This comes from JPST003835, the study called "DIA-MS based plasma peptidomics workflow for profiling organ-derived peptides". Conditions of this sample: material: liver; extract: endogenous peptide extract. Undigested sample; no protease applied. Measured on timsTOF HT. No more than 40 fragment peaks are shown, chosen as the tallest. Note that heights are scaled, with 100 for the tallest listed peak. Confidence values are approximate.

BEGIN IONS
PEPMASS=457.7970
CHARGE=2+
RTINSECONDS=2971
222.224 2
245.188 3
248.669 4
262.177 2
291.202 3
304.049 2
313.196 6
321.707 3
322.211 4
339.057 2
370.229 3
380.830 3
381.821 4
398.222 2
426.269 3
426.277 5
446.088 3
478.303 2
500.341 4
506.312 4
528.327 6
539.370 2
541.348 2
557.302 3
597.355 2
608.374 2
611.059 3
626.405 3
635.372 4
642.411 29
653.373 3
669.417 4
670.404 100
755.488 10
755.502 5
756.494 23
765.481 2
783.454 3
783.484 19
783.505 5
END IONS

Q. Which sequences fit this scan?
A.
1. GVRIPFLL (0.95)

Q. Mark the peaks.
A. b6 = 670.404, b7 = 783.484, a7 = 755.488, b3 = 313.196, b4 = 426.277, b5-NH3 = 506.312, y2 = 245.188, b6-NH3 = 653.373, b7-H2O = 765.481

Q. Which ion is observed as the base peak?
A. The peak at m/z 670.404 belongs to b6, i.e. the first 6 residues (GVRIPF), charge 1+.

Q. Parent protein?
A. Trifunctional enzyme subunit beta, mitochondrial (Hadhb, Q99JY0), residues 60 to 67.

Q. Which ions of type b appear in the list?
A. b3, b4, b6 and b7.